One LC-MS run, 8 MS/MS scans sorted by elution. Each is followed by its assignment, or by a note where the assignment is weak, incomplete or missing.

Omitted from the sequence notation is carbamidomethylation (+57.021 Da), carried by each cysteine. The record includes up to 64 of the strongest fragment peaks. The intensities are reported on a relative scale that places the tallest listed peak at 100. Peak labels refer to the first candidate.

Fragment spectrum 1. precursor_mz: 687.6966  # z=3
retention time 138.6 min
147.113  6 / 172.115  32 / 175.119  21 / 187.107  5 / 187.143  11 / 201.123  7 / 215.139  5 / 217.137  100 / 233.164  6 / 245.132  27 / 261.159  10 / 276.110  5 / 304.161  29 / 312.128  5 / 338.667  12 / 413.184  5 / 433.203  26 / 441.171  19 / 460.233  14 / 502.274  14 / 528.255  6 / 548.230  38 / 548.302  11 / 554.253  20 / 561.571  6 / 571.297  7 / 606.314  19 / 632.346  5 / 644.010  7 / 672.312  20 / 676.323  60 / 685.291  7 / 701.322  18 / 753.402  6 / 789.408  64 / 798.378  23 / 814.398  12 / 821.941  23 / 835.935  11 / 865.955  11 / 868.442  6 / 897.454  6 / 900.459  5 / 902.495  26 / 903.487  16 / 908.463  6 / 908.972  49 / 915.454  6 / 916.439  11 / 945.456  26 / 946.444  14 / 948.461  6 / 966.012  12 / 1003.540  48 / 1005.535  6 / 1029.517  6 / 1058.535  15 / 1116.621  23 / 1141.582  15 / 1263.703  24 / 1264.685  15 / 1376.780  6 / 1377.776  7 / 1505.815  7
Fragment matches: 175.119 is y(1) | 304.161 is y(2) | 433.203 is y(3) | 548.230 is y(4) | 676.323 is y(5) | 338.667 is y(5)^2+ | 789.408 is y(6) | 902.495 is y(7) | 1003.540 is y(8) | 502.274 is y(8)^2+ | 1116.621 is y(9) | 1263.703 is y(10) | 632.346 is y(10)^2+ | 1376.780 is y(11) | 1505.815 is y(12) | 753.402 is y(12)^2+ | 821.941 is y(13)^2+ | 908.972 is y(15)^2+ | 606.314 is y(15)^3+ | 644.010 is y(16)^3+ | 245.132 is b(2) | 685.291 is b(6) | 798.378 is b(7) | 945.456 is b(8) | 1058.535 is b(9) | 900.459 is y(15)-17^2+ | 1141.582 is b(10)-18 | 217.137 is a(2) | 187.143 is int(IT-28) | 201.123 is int(IS) | 215.139 is int(IT) | 233.164 is int(LF-28) | 261.159 is int(LF) | 312.128 is int(SSH) | 441.171 is int(SSHE) | 1377.776 is y(11) 13C
Sequence: MISSHELFITLLKDEER (0.99)
Calculated monoisotopic mass: 2060.0612 Da

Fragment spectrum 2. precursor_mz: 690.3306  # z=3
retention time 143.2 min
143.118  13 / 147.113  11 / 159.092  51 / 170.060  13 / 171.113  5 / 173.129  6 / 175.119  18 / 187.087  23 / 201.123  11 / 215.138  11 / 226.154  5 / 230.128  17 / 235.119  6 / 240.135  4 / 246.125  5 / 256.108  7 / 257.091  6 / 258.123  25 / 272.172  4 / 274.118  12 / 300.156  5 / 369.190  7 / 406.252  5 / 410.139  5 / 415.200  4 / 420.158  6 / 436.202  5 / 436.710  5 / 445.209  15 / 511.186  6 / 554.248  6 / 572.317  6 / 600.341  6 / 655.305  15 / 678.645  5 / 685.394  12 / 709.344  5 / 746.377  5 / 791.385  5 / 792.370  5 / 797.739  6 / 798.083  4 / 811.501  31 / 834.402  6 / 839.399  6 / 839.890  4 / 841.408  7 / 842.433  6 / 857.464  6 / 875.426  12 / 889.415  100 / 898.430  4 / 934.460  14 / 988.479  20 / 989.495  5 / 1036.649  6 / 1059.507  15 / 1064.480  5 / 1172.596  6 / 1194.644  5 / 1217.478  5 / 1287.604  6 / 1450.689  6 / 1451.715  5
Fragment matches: 175.119 is y(1) | 554.248 is y(4) | 655.305 is y(5) | 792.370 is y(6) | 889.415 is y(7) | 445.209 is y(7)^2+ | 988.479 is y(8) | 1059.507 is y(9) | 1172.596 is y(10) | 1450.689 is y(12) | 791.385 is y(13)^2+ | 898.430 is y(15)^2+ | 274.118 is b(2) | 436.202 is y(7)-18^2+ | 256.108 is b(2)-18 | 369.190 is b(3)-18 | 246.125 is a(2) | 143.118 is int(AV-28) | 171.113 is int(AV) | 173.129 is int(SL-28) | 201.123 is int(SL) | 215.138 is int(LT) | 235.119 is int(PH) | 300.156 is int(DLA) | 410.139 is int(MYD) | 511.186 is int(TMYD) | 159.092 is imm. W
Sequence: WSLTMYDLAVPHTSYER (0.99)
Calculated monoisotopic mass: 2067.9724 Da

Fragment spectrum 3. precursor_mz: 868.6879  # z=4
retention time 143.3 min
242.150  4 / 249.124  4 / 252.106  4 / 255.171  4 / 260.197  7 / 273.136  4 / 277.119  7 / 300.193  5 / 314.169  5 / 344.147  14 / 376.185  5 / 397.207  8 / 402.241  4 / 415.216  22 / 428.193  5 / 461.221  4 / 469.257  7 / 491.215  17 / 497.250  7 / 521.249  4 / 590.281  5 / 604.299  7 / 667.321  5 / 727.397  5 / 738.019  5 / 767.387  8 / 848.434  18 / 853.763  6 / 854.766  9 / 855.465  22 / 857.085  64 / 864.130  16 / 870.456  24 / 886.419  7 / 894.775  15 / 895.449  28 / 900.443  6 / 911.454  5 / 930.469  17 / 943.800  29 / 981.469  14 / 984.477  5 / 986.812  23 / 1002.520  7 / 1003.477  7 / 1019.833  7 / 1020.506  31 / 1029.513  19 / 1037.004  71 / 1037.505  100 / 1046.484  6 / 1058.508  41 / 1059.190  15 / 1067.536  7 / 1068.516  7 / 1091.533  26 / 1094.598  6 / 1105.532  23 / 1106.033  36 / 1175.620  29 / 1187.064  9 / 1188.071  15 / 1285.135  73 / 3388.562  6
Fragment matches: 402.241 is y(3) | 1175.620 is y(10) | 767.387 is y(13)^2+ | 1037.004 is y(18)^2+ | 1105.532 is y(19)^2+ | 1187.064 is y(20)^2+ | 1285.135 is y(22)^2+ | 857.085 is y(22)^3+ | 894.775 is y(23)^3+ | 943.800 is y(24)^3+ | 986.812 is y(25)^3+ | 1019.833 is y(26)^3+ | 300.193 is b(3) | 415.216 is b(4) | 1091.533 is b(19)^2+ | 397.207 is b(4)-18 | 249.124 is int(EF-28) | 277.119 is int(EF) | 314.169 is int(VDV) | 344.147 is int(DVE) | 376.185 is int(VEF) | 491.215 is int(DVEF) | 497.250 is int(PVYH) | 1037.505 is y(18)^2+ 13C | 1106.033 is y(19)^2+ 13C
Sequence: SIVDVEFLPVYHPSPEESRDPTLYANNVQR (0.90)
Calculated monoisotopic mass: 3470.7106 Da

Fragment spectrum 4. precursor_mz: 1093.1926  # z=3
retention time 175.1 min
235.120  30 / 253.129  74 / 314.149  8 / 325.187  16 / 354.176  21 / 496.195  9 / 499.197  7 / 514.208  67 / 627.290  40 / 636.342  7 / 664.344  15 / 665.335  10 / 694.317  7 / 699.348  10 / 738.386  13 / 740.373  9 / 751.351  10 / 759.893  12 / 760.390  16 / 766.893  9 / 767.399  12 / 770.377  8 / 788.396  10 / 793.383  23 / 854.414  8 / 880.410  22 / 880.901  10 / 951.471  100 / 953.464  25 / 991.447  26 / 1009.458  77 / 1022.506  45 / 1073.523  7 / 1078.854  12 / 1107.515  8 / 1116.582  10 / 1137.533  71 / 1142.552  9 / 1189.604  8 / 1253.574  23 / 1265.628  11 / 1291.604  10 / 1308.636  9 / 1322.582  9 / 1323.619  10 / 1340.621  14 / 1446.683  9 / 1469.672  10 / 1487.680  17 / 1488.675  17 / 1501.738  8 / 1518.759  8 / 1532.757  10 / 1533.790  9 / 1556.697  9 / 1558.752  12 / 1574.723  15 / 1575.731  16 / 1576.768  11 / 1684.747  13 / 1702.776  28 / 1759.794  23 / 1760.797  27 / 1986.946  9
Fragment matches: 253.129 is y(2) | 354.176 is y(3) | 514.208 is y(4) | 627.290 is y(5) | 314.149 is y(5)^2+ | 740.373 is y(6) | 854.414 is y(7) | 951.471 is y(8) | 1022.506 is y(9) | 1137.533 is y(10) | 1308.636 is y(11) | 1518.759 is y(13) | 759.893 is y(13)^2+ | 788.396 is y(14)^2+ | 664.344 is b(7) | 793.383 is b(8) | 880.410 is b(9) | 1009.458 is b(10) | 1253.574 is b(12) | 1340.621 is b(13) | 1487.680 is b(14) | 1574.723 is b(15) | 1702.776 is b(16) | 1759.794 is b(17) | 235.120 is y(2)-18 | 496.195 is y(4)-18 | 1291.604 is y(11)-17 | 1501.738 is y(13)-17 | 1558.752 is y(14)-17 | 991.447 is b(10)-18 | 1322.582 is b(13)-18 | 1469.672 is b(14)-18 | 1556.697 is b(15)-18 | 1684.747 is b(16)-18 | 636.342 is a(7) | 325.187 is int(PNL) | 694.317 is int(PFSFSQ) | 699.348 is int(PNLICT) | 760.390 is y(13)^2+ 13C | 1488.675 is b(14) 13C | 1575.731 is b(15) 13C | 1760.797 is b(17) 13C
Sequence: GAALDVHESEPFSFSQGPLK[Carbamyl]DAPNLICTPH (0.99)
Calculated monoisotopic mass: 3276.5510 Da

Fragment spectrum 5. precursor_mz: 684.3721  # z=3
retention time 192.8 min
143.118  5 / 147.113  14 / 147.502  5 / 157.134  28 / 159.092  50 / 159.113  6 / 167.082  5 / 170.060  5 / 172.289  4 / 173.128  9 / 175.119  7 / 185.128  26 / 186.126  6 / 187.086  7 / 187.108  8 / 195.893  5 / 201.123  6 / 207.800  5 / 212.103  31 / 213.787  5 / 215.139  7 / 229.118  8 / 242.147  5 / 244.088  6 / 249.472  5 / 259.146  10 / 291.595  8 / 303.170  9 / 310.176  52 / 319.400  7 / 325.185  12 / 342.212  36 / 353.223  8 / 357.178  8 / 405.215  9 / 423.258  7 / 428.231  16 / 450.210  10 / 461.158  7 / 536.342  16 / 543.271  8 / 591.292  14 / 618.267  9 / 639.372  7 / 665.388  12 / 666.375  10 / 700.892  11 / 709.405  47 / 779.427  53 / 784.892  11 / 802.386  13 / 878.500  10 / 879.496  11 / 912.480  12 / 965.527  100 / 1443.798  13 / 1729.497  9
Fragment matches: 147.113 is y(1) | 310.176 is y(2) | 423.258 is y(3) | 536.342 is y(4) | 665.388 is y(5) | 779.427 is y(6) | 878.500 is y(7) | 965.527 is y(8) | 709.405 is y(12)^2+ | 912.480 is y(15)^2+ | 700.892 is y(12)-17^2+ | 159.113 is int(SV-28) | 187.108 is int(SV) | 212.103 is int(PN) | 325.185 is int(PNL) | 357.178 is int(NEL) | 159.092 is imm. W | 879.496 is y(7) 13C
Sequence: [Carbamyl]-IAWGYPNLKSVNELIYK (0.80) / IAWGYPNLK[Carbamyl]SVNELIYK (0.15)
Same sequence; the site is what is uncertain.

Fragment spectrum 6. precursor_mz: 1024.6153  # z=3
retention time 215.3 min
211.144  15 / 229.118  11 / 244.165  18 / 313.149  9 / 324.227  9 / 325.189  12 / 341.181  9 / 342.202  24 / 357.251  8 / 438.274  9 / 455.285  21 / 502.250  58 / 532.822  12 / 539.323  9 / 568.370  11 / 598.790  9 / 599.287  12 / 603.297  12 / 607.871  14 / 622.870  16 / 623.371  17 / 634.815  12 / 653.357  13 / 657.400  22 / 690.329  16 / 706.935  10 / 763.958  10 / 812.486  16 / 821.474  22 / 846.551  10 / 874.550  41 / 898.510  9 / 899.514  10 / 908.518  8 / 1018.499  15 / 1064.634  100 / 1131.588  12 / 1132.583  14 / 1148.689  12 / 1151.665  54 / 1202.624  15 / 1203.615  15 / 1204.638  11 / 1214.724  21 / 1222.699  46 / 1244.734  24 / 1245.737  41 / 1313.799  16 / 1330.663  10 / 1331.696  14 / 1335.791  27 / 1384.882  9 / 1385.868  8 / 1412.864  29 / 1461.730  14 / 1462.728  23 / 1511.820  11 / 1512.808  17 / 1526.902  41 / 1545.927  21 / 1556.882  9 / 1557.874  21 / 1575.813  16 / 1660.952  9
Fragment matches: 244.165 is y(2) | 1064.634 is y(10) | 532.822 is y(10)^2+ | 1151.665 is y(11) | 1222.699 is y(12) | 1335.791 is y(13) | 1545.927 is y(15) | 874.550 is b(8) | 1214.724 is b(12) | 607.871 is b(12)^2+ | 1313.799 is b(13) | 657.400 is b(13)^2+ | 1412.864 is b(14) | 706.935 is b(14)^2+ | 1526.902 is b(15) | 763.958 is b(15)^2+ | 812.486 is b(16)^2+ | 821.474 is y(16)-18^2+ | 211.144 is int(PI) | 324.227 is int(PIL) | 325.189 is int(NPI) | 341.181 is int(PSVG) | 438.274 is int(NPIL) | 539.323 is int(PSVGVV)
Sequence: RPPIPVTIPSVGVVNPILASPPTLGLLEPK (0.90)
Calculated monoisotopic mass: 3070.8158 Da

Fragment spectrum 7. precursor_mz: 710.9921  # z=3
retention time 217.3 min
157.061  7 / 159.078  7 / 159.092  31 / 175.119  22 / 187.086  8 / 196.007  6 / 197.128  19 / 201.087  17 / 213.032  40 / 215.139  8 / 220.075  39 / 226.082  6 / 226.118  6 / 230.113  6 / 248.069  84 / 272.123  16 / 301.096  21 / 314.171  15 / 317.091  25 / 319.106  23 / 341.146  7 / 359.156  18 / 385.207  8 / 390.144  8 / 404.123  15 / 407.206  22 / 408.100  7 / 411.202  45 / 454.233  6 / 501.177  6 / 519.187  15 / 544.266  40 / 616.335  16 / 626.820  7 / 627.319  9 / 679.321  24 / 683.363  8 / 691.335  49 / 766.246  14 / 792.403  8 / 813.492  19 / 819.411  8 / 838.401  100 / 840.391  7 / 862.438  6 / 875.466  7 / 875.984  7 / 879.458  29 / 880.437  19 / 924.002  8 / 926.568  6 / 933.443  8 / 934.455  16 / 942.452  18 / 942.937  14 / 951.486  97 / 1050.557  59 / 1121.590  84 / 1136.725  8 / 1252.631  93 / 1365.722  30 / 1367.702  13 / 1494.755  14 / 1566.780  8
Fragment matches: 175.119 is y(1) | 407.206 is y(3) | 544.266 is y(4) | 691.335 is y(5) | 838.401 is y(6) | 951.486 is y(7) | 1050.557 is y(8) | 1121.590 is y(9) | 1252.631 is y(10) | 626.820 is y(10)^2+ | 1365.722 is y(11) | 683.363 is y(11)^2+ | 1494.755 is y(12) | 862.438 is y(15)^2+ | 942.452 is y(16)^2+ | 248.069 is b(2) | 408.100 is b(3) | 766.246 is b(7) | 934.455 is y(7)-17 | 933.443 is y(16)-18^2+ | 220.075 is a(2) | 159.078 is int(SA) | 201.087 is int(AE) | 230.113 is int(SAA) | 272.123 is int(AAE) | 301.096 is int(CSA-18) | 314.171 is int(AEI) | 319.106 is int(CSA) | 359.156 is int(SAAE) | 385.207 is int(AAEI) | 390.144 is int(CSAA) | 627.319 is y(10)^2+ 13C
Sequence: SCCSAAEIMAVLFFHTMR (0.99)
Calculated monoisotopic mass: 2129.9519 Da

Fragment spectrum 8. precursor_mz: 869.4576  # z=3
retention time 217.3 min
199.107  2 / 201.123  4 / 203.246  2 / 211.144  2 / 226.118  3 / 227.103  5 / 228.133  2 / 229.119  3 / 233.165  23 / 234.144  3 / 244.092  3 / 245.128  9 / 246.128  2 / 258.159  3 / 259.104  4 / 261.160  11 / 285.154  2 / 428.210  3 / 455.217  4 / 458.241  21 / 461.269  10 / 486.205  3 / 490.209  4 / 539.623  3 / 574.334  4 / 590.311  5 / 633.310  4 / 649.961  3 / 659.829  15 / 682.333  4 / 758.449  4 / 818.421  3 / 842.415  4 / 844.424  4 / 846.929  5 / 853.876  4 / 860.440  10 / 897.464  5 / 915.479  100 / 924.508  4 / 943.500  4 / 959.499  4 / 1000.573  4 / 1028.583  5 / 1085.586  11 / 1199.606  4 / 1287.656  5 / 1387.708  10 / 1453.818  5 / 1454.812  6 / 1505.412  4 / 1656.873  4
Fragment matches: 234.144 is y(2) | 461.269 is y(4) | 590.311 is y(5) | 818.421 is y(7) | 915.479 is y(8) | 458.241 is y(8)^2+ | 1085.586 is y(10) | 1387.708 is y(13) | 1656.873 is y(16) | 261.160 is b(2) | 897.464 is y(8)-18 | 233.165 is a(2) | 199.107 is int(PE-28) | 201.123 is int(SL) | 211.144 is int(IP) | 227.103 is int(PE) | 228.133 is int(NL) | 229.119 is int(EV) | 244.092 is int(EN) | 245.128 is int(PF) | 259.104 is int(SNG) | 285.154 is int(NGL) | 490.209 is int(PFMN) | 682.333 is int(PEVENL)
Sequence: FIPFMNSLGLVTSNGLPEVENLSK (0.90)
Calculated monoisotopic mass: 2605.3462 Da

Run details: Biological source: Homo sapiens. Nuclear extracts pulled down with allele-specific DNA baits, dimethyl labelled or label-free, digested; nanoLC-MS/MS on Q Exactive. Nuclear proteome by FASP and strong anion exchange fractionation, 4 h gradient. Spectra were acquired by HCD fragmentation.